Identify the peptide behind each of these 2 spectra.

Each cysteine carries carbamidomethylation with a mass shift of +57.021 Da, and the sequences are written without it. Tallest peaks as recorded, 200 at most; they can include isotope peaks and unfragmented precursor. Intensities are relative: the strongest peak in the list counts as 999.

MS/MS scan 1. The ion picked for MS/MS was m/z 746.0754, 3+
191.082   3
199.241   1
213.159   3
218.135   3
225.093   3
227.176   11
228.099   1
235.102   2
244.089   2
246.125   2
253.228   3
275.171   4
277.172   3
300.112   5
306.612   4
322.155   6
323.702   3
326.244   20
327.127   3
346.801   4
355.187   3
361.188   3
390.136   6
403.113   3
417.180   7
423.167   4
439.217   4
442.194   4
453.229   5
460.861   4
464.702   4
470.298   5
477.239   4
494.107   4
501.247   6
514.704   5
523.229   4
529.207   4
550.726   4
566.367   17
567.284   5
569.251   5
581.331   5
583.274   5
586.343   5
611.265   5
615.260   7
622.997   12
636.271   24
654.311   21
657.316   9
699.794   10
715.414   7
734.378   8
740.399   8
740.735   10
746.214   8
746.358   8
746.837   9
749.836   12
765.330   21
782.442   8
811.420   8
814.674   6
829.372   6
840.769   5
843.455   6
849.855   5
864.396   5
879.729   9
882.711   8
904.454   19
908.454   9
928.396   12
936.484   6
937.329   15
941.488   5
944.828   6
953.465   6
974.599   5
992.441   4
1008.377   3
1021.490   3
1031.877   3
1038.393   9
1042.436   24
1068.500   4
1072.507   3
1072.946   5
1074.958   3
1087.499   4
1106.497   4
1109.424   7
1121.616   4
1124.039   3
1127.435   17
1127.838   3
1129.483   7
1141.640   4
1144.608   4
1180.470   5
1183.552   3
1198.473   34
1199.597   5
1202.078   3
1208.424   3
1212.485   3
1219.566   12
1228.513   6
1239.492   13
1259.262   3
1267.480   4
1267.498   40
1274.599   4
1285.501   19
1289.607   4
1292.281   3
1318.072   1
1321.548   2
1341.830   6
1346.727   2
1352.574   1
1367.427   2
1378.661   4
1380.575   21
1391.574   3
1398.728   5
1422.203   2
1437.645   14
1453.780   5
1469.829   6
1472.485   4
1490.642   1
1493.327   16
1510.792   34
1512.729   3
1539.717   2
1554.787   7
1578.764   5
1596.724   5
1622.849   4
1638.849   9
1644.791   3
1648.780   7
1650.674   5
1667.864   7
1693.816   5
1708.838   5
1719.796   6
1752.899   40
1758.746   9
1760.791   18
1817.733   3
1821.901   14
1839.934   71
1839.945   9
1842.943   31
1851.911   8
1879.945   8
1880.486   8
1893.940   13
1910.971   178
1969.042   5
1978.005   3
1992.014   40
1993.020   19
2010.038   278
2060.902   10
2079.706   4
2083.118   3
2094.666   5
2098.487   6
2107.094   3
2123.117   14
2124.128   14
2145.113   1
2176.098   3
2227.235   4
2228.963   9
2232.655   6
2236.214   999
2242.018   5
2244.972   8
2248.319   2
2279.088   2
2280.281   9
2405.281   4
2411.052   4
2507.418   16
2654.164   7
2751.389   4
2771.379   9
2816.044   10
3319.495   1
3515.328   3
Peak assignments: y5 (567.284); y6 +S (654.311); y8 +HL (904.454); y13 (1453.780); y14 +G (1510.792); y15 +Q (1638.849); y16 +N (1752.899); y17 +S (1839.934); y18 +A (1910.971); y19 +V (2010.038); y20 +L (2123.117); b2 +LL (227.176); b3 +V (326.244); b14 (1469.829); y15-NH3 2+ (811.420); y17-H2O (1821.901); y18-NH3 (1893.940); y19-H2O (1992.014); b6-NH3 (581.331); precursor-NH3 3+ (740.399); precursor (2236.214); precursor-NH3 3+ iso1 (740.735); y19-H2O iso1 (1993.020); y20 iso1 (2124.128)
Proposed sequence: LLVASNQGSLHIVHLSEGSFK [90%]
Modified residues: none
Taxon: Mus musculus
Neutral mass: 2235.204 Da

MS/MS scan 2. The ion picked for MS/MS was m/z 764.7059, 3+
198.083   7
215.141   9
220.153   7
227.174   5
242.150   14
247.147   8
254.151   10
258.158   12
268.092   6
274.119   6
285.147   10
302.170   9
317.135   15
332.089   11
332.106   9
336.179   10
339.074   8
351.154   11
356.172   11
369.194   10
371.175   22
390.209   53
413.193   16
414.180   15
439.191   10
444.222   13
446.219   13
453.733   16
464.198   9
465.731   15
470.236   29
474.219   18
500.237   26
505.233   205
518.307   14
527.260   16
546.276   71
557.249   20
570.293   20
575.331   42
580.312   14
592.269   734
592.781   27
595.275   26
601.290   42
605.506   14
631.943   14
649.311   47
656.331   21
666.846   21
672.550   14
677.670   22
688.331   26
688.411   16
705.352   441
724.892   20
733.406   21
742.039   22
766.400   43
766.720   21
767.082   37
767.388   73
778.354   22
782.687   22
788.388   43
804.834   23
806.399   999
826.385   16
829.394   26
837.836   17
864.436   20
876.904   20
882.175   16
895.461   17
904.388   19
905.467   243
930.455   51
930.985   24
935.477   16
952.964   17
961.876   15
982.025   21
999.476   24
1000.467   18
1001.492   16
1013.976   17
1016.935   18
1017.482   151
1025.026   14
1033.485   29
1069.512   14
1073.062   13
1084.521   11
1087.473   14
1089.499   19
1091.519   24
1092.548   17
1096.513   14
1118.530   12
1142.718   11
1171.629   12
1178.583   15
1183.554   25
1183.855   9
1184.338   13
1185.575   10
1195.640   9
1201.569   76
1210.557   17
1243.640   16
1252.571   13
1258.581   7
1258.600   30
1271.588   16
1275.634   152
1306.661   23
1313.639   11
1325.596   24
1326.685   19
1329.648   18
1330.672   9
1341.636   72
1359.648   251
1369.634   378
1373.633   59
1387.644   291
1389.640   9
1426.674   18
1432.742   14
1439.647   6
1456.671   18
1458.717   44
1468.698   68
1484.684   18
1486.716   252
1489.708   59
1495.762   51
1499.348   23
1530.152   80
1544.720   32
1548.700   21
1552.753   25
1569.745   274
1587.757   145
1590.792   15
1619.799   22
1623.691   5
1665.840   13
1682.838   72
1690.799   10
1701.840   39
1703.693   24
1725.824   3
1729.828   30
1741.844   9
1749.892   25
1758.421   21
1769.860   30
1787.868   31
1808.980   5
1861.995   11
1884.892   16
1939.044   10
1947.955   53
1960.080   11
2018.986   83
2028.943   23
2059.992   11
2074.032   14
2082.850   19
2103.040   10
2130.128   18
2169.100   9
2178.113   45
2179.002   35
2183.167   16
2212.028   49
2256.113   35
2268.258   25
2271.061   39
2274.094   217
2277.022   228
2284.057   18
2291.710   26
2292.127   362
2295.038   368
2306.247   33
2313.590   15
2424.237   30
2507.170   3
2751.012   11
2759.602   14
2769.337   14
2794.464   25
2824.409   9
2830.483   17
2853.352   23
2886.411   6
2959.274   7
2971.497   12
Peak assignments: y4 (390.209); y5 +D (505.233); y6 +S (592.269); y7 +L (705.352); y8 +T (806.399); y9 +V (905.467); y10 2+ +W (546.276); y11 +S (1178.583); y12 +P (1275.634); y18 (1947.955); y19 +A (2018.986); y20 +C (2179.002); b2 +LC (274.119); b7 (829.394); b8 +T (930.455); b8 2+ (465.731); b9 +S (1017.482); b11 +PS (1201.569); b11 2+ (601.290); b12 +W (1387.644); b13 +V (1486.716); b14 +T (1587.757); b16 +LS (1787.868); y7-NH3 (688.331); y8-H2O (788.388); y12-NH3 (1258.600); y16-H2O (1729.828); y19-NH3 2+ (1001.492); b4-H2O (414.180); b5-H2O (527.260); b9-H2O (999.476); b9-H2O 2+ (500.237); b10-H2O (1096.513); b11-H2O (1183.554); b12-H2O (1369.634); b13-H2O (1468.698); b14-H2O (1569.745); b15-H2O (1682.838); b16-H2O (1769.860); b17-H2O (1884.892); a12 (1359.648); a13 (1458.717); int TL (215.141); int TLS (302.170); int PSWV (470.236)
Proposed sequence: LCASIHFTSPSWVTLSDGTGR [99%]
Modified residues: only the fixed ones
Taxon: Mus musculus
Neutral mass: 2291.096 Da

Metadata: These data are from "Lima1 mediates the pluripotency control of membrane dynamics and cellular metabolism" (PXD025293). Organism of origin: Mus musculus. The study examines the role of Lima1 in mouse embryos and pluripotent stem cells, including its control by the naive pluripotency circuit and its function in membrane blebbing and mitochondrial energetics. This proteomics dataset identifies potential Lima1 interactors by proximity-dependent biotinylation followed by enrichment of biotinylated peptides. The proteins underwent trypsin digestion. Acquisition was done on timsTOF Pro. The peak lists were processed by MaxQuant, which moves fragments of known charge to their 1+ m/z.